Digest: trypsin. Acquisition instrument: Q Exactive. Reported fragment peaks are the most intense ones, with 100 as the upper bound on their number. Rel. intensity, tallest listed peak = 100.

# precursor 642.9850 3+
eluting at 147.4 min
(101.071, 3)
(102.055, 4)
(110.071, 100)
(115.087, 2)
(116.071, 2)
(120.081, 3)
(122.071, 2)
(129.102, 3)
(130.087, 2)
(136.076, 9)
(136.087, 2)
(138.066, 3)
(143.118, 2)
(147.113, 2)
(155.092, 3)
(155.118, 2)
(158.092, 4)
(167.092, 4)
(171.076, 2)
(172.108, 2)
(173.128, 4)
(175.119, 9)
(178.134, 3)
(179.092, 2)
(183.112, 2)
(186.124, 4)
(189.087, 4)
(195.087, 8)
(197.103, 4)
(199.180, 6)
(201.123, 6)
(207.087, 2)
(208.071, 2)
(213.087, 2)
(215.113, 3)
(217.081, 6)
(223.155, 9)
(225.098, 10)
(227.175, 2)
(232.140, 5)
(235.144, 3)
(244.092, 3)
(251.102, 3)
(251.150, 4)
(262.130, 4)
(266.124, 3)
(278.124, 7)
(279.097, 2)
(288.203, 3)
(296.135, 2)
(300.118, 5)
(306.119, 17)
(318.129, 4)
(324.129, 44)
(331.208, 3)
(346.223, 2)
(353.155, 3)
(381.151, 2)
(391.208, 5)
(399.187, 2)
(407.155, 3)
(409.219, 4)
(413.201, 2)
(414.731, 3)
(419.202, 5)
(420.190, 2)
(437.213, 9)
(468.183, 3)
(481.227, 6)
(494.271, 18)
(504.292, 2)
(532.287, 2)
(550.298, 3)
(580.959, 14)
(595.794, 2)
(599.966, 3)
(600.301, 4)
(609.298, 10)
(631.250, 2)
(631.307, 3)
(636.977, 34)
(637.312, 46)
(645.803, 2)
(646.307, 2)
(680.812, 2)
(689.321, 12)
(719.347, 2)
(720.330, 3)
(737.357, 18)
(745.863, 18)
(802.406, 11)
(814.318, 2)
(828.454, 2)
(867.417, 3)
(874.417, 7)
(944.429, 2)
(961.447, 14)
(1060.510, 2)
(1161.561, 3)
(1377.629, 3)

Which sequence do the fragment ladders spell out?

The precursor, m/z 642.9850 with charge state 3+, has neutral mass 1925.933 Da.

Reading the y ions from the C-terminus, with water plus a proton (19.018) as the start:
y1 175.119: +156.101 = R
y2 232.140: +57.021 = G
y3 331.208: +99.068 = V
y4 494.271: +163.063 = Y
y5 609.298: +115.027 = D
y6 737.357: +128.059 = Q
y7 874.417: +137.060 = H
y8 961.447: +87.030 = S
y9 1060.510: +99.063 = V
y10 1161.561: +101.051 = T
y12 1377.629: +216.068 = possibly D + T, or E + S (order not shown)
From the final y ion to the full peptide (MH+): 549.31 = unidentified residues

From a start of one proton (1.007), the b ions read from the N-terminal end:
b? 324.129: +323.122 = possibly H + W (order not shown)
b? 437.213: +113.084 = L/I
b? 550.298: +113.085 = L/I
b? 867.417: +317.119 = possibly M + W (order not shown)

These steps get as far as <gap 323.122>LL<gap 216.068>TVSHQDYVGR, leaving the gaps open. I and L are not distinguished.

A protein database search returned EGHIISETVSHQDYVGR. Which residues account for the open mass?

323.122: EGH, 323.123 by calculation
216.068: SE, 216.075 by calculation
Calculated mass 1925.923 Da; observed 1925.933 Da.

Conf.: fairly high
Annotated peaks:
101.07  Q immonium
102.06  a1
110.07  H immonium
136.08  Y immonium
158.09  y1-NH3
167.09  internal GH-CO
173.13  internal IS-CO
175.12  y1
183.11  internal IS-H2O
189.09  internal SE-CO
195.09  internal GH
197.10  internal SH-CO
199.18  internal II-CO
201.12  internal IS
207.09  internal SH-H2O
215.11  y2-NH3
217.08  internal SE
223.16  internal HI-CO
225.10  internal SH
227.18  internal II
232.14  y2
244.09  internal QD
251.10  internal DY-CO
251.15  internal HI
266.12  internal HQ
279.10  internal DY
296.14  a3
300.12  internal SET-H2O
306.12  b3-H2O
318.13  internal SET
324.13  b3
331.21  y3
353.16  internal SHQ
381.15  internal HQD
407.16  internal QDY
409.22  a4
419.20  b4-H2O
437.21  b4
468.18  internal SHQD
481.23  y8(2+)
494.27  y4
532.29  b5-H2O
550.30  b5
580.96  y15(3+)
595.79  b11(2+)
599.97  y16(3+)
600.30  y16(3+) 13C
609.30  y5
636.98  precursor-H2O(3+)
637.31  precursor-H2O(3+) 13C
645.80  y11(2+)
646.31  y11(2+) 13C
680.81  y12-NH3(2+)
689.32  y12(2+)
719.35  y6-H2O
720.33  y6-NH3
737.36  y6
745.86  y13(2+)
802.41  y14(2+)
867.42  b8
874.42  y7
944.43  y8-NH3
961.45  y8
1060.51  y9
1161.56  y10
1377.63  y12